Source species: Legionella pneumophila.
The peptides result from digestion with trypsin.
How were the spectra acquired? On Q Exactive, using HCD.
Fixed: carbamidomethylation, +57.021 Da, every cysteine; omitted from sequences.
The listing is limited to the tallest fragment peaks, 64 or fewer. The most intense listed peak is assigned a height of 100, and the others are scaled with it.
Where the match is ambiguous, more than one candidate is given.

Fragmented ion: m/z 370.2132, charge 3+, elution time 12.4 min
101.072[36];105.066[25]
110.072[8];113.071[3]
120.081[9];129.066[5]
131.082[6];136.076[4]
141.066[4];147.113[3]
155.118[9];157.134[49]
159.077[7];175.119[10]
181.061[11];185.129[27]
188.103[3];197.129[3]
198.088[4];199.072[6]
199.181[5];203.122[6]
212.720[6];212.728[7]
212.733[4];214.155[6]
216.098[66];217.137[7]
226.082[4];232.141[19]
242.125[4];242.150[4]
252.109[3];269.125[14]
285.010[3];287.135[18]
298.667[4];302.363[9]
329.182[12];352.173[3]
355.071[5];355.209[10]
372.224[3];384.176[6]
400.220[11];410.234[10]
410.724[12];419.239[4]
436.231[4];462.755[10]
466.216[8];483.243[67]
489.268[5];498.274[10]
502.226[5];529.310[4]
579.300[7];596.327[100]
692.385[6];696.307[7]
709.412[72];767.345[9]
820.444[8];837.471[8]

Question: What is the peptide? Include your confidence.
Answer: {"IASQIINHGR": "99%"}

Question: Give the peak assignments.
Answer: y1 (175.119), y2 (232.141), y4 (483.243), y4++ (242.125), y5 (596.327), y5++ (298.667), y6 (709.412), y6++ (355.209), y7 (837.471), y7++ (419.239), y8++ (462.755), y9++ (498.274), b2 (185.129), b4 (400.220), y3-NH3 (352.173), y4-NH3 (466.216), y5-NH3 (579.300), y6-NH3 (692.385), y7-NH3 (820.444), y7-NH3++ (410.724), y9-H2O++ (489.268), a2 (157.134), a4 (372.224), internal AS-CO (131.082), internal AS-H2O (141.066), internal AS (159.077), internal SQ-CO (188.103), internal SQ-H2O (198.088), internal QI-CO (214.155), internal SQ (216.098), internal QI (242.150), internal NH (252.109), internal ASQ-H2O (269.125), internal ASQ (287.135), internal SQI (329.182), imm(Q) (101.072), imm(H) (110.072)

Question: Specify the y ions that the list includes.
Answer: y1, y2, y4, y5, y6, y7, y8 and y9.